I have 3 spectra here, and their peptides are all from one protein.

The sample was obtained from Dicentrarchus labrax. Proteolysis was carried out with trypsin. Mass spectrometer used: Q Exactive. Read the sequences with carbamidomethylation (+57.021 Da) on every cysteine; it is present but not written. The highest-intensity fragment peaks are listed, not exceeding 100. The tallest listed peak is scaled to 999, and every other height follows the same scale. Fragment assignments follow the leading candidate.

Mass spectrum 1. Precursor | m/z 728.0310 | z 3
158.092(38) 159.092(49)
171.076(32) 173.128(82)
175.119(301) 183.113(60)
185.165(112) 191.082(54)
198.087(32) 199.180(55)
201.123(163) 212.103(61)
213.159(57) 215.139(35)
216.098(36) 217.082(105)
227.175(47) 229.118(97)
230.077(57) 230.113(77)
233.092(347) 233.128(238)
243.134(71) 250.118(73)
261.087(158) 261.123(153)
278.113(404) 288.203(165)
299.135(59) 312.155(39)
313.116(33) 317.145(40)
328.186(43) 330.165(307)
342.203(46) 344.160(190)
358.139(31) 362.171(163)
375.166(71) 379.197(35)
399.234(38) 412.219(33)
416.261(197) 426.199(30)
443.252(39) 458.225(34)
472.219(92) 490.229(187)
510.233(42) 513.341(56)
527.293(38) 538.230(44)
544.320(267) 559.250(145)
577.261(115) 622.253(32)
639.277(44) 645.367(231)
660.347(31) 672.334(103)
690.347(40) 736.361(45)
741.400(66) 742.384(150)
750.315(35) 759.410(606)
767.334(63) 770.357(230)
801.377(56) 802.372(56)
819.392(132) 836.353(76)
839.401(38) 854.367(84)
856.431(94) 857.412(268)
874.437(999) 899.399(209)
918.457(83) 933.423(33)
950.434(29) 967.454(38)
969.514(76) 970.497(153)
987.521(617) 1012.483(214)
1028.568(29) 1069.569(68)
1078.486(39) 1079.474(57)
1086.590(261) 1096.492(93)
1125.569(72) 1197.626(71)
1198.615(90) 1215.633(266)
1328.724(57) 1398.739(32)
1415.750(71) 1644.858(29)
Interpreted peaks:
| m/z | ion |
|---|---|
| 175.119 | y1 |
| 288.203 | y2 |
| 416.261 | y3 |
| 544.320 | y4 |
| 645.367 | y5 |
| 759.410 | y6 |
| 874.437 | y7 |
| 987.521 | y8 |
| 1086.590 | y9 |
| 1215.633 | y10 |
| 1328.724 | y11 |
| 1415.750 | y12 |
| 1644.858 | y14 |
| 278.113 | b2 |
| 375.166 | b3 |
| 538.230 | b4 |
| 639.277 | b5 |
| 767.334 | b6 |
| 854.367 | b7 |
| 967.454 | b8 |
| 1096.492 | b9 |
| 158.092 | y1-NH3 |
| 399.234 | y3-NH3 |
| 527.293 | y4-NH3 |
| 741.400 | y6-H2O |
| 742.384 | y6-NH3 |
| 856.431 | y7-H2O |
| 857.412 | y7-NH3 |
| 969.514 | y8-H2O |
| 970.497 | y8-NH3 |
| 1069.569 | y9-NH3 |
| 1197.626 | y10-H2O |
| 1198.615 | y10-NH3 |
| 261.087 | b2-NH3 |
| 358.139 | b3-NH3 |
| 622.253 | b5-NH3 |
| 750.315 | b6-NH3 |
| 836.353 | b7-H2O |
| 950.434 | b8-NH3 |
| 1078.486 | b9-H2O |
| 1079.474 | b9-NH3 |
| 250.118 | a2 |
| 510.233 | a4 |
| 173.128 | int(SI-CO) |
| 183.113 | int(SI-H2O) |
| 185.165 | int(VL-CO) |
| 198.087 | int(QS-H2O) |
| 201.123 | int(SI) |
| 212.103 | int(NP) |
| 213.159 | int(VL) |
| 215.139 | int(IE-CO) |
| 216.098 | int(QS) |
| 229.118 | int(EV) |
| 230.077 | int(DN) |
| 230.113 | int(TQ) |
| 233.128 | int(PY-CO) |
| 243.134 | int(IE) |
| 261.123 | int(PY) |
| 299.135 | int(TQS-H2O) |
| 312.155 | int(SIE-H2O) |
| 317.145 | int(TQS) |
| 328.186 | int(VLD) |
| 330.165 | int(SIE) |
| 342.203 | int(IEV) |
| 344.160 | int(PYT-H2O) |
| 362.171 | int(PYT) |
| 458.225 | int(QSIE) |
| 490.229 | int(PYTQ) |
| 577.261 | int(PYTQS) |
| 690.347 | int(PYTQSI) |
Call: YNPYTQSIEVLDNTQQLR
Reliability: 99%

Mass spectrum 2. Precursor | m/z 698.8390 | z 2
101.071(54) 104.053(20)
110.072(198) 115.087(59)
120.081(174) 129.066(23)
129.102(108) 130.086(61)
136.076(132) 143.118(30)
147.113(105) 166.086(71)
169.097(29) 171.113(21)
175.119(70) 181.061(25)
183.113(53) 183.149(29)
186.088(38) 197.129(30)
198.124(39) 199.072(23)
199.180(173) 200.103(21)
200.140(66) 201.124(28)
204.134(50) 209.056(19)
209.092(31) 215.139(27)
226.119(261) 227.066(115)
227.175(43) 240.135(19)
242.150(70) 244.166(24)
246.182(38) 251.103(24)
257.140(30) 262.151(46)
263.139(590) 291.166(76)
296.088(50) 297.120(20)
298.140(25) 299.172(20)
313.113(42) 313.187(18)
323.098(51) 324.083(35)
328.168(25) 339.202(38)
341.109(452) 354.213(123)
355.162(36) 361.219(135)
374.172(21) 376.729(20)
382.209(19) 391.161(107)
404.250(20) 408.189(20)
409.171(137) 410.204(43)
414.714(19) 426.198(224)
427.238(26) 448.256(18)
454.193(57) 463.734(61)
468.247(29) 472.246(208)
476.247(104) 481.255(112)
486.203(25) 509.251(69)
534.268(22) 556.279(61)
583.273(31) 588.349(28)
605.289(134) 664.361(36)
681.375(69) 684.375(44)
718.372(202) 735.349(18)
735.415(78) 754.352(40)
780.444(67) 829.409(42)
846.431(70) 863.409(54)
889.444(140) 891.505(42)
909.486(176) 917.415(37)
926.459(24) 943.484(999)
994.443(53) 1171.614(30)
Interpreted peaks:
| m/z | ion |
|---|---|
| 175.119 | y1 |
| 262.151 | y2 |
| 361.219 | y3 |
| 476.247 | y4 |
| 605.289 | y5 |
| 718.372 | y6 |
| 846.431 | y7 |
| 943.484 | y8 |
| 472.246 | y8 2+ |
| 227.066 | b2 |
| 341.109 | b3 |
| 454.193 | b4 |
| 829.409 | y7-NH3 |
| 414.714 | y7-H2O 2+ |
| 926.459 | y8-NH3 |
| 463.734 | y8-NH3 2+ |
| 209.056 | b2-H2O |
| 323.098 | b3-H2O |
| 324.083 | b3-NH3 |
| 199.072 | a2 |
| 313.113 | a3 |
| 426.198 | a4 |
| 339.202 | int(IPQ) |
| 468.247 | int(PQLE) |
| 583.273 | int(PQLED) |
| 101.071 | Imm-Q |
Call: (pyro)-QDNIPQLEDVSR
Reliability: 99%

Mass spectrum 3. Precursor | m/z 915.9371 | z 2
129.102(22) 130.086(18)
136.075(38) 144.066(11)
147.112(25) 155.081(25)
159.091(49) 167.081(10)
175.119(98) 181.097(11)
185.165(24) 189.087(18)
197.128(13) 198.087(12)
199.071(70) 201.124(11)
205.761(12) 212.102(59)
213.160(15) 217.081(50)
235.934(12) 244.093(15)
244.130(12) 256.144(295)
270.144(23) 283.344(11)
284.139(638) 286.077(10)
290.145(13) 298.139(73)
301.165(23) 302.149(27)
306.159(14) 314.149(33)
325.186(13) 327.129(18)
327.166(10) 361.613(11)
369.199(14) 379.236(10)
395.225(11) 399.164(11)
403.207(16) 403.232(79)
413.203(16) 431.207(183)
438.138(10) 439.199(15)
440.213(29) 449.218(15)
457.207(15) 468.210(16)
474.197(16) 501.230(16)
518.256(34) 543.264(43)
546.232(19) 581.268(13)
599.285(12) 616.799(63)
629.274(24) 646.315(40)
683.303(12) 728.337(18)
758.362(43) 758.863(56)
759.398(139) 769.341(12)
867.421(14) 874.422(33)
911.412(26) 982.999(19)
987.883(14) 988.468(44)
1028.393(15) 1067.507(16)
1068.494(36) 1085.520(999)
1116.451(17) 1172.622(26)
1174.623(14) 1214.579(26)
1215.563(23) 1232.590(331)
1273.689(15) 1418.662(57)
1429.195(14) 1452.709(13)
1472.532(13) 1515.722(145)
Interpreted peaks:
| m/z | ion |
|---|---|
| 175.119 | y1 |
| 290.145 | y2 |
| 403.232 | y3 |
| 518.256 | y4 |
| 646.315 | y5 |
| 759.398 | y6 |
| 874.422 | y7 |
| 988.468 | y8 |
| 1085.520 | y9 |
| 543.264 | y9 2+ |
| 1232.590 | y10 |
| 616.799 | y10 2+ |
| 1418.662 | y11 |
| 1515.722 | y12 |
| 758.362 | y12 2+ |
| 217.081 | b2 |
| 413.203 | b4 |
| 599.285 | b5 |
| 501.230 | y4-NH3 |
| 1067.507 | y9-H2O |
| 1068.494 | y9-NH3 |
| 1214.579 | y10-H2O |
| 1215.563 | y10-NH3 |
| 199.071 | b2-H2O |
| 298.139 | b3-H2O |
| 581.268 | b5-H2O |
| 728.337 | b6-H2O |
| 189.087 | a2 |
| 197.128 | int(VP) |
| 201.124 | int(TV) |
| 212.102 | int(PN) |
| 244.093 | int(QD) |
| 256.144 | int(PW-CO) |
| 284.139 | int(PW) |
| 327.129 | int(PND) |
| 431.207 | int(PWF) |
| 440.213 | int(PNDI) |
| 474.197 | int(FPND) |
| 683.303 | int(PNDIQD) |
| 159.091 | Imm-W |
| 758.863 | y12 2+ iso1 |
Call: DTVPWFPNDIQDLDR
Reliability: 99%

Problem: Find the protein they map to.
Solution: Phenylalanine-4-hydroxylase (pah, A0A8C4NXA4).

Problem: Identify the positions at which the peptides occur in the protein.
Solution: DTVPWFPNDIQDLDR (124-138), QDNIPQLEDVSR (229-240), YNPYTQSIEVLDNTQQLR (422-439).

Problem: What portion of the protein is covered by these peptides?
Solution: The covered part amounts to 45 of 460 residues (10%).